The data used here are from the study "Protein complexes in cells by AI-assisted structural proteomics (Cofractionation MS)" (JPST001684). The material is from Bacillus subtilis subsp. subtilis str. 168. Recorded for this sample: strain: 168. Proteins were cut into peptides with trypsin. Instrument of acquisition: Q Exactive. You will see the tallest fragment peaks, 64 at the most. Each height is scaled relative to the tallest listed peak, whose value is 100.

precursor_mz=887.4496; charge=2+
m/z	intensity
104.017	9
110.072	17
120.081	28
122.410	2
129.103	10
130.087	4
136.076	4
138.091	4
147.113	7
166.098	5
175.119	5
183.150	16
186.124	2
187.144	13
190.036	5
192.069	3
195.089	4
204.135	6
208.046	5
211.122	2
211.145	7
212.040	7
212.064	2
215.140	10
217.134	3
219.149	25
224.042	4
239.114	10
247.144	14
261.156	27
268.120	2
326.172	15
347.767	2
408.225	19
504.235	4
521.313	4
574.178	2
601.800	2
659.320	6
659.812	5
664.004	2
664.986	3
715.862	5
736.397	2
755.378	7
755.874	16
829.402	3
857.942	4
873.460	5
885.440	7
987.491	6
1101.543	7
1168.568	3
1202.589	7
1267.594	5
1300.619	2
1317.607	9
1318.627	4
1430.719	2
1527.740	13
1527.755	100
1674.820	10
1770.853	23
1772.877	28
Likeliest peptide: VFPLDTNNHNTLFGGK
How sure: 99%
Calculated monoisotopic mass: 1772.8846 Da; Intensity explained: 70%; Backbone bonds with an ion: 14 of 15; Source protein: Uncharacterized acyl-CoA thioester hydrolase YkhA (ykhA, P49851); Protein's organism: Bacillus subtilis; Order taken from the database: N10-T11
Marked peaks: 110.072 Imm-H; 120.081 Imm-F; 129.103 y1-H2O; 130.087 y1-NH3; 147.113 y1; 183.150 internal-PL-CO; 186.124 y2-H2O; 187.144 internal-TL-CO; 204.135 y2; 211.145 internal-PL; 215.140 internal-TL; 219.149 a2; 247.144 b2; 261.156 y3; 326.172 internal-PLD; 408.225 y4; 521.313 y5; 601.800 y11^2; 659.320 y12^2; 715.862 y13^2; 736.397 y7; 755.378 y14-H2O^2; 755.874 y14-NH3^2; 829.402 y15-NH3^2; 873.460 y8; 987.491 y9; 1101.543 y10; 1202.589 y11; 1317.607 y12; 1430.719 y13; 1527.755 y14; 1674.820 y15